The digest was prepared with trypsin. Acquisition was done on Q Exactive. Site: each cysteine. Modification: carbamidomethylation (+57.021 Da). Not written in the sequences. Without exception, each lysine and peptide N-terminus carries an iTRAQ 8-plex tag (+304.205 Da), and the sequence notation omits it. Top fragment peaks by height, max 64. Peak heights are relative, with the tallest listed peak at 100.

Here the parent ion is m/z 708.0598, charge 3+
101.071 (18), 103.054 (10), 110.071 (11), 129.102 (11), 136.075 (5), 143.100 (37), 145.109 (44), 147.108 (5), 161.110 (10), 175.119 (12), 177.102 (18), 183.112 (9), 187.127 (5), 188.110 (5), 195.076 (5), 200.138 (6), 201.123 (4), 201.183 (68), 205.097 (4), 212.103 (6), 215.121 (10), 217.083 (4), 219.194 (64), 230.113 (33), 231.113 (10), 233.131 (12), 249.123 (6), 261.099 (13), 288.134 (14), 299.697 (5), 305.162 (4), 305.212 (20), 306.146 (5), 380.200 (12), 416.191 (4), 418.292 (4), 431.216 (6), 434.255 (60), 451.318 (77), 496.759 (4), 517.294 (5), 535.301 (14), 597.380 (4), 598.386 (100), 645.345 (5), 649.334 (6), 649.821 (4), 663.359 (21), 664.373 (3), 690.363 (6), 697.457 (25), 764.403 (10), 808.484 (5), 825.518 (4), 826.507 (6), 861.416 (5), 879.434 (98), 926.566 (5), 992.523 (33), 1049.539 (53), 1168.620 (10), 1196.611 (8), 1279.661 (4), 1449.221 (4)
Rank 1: ETQTDIGFTQVFK
Conf.: 0.99
Monoisotopic mass: 2121.1567 Da | Mass error: +0.4 ppm | Bonds covered: 12 of 12 | Observed mass: 2121.158 Da | Residues whose order the peaks leave open: none
Fragment matches:
101.07,imm Q
177.10,int GF-CO
205.10,int GF
212.10,int TQ-H2O
217.08,int TD
230.11,int TQ
231.11,int FT-H2O
249.12,int FT
288.13,int GFT-H2O
299.70,y2(2+)
305.21,intact tag
306.15,int GFT
434.26,b1
451.32,y1
517.29,b2-H2O
535.30,b2
598.39,y2
645.35,b3-H2O
663.36,b3
697.46,y3
764.40,b4
808.48,y4-NH3
825.52,y4
861.42,b5-H2O
879.43,b5
926.57,y5
992.52,b6
1049.54,b7
1168.62,a8
1196.61,b8
1279.66,b9-H2O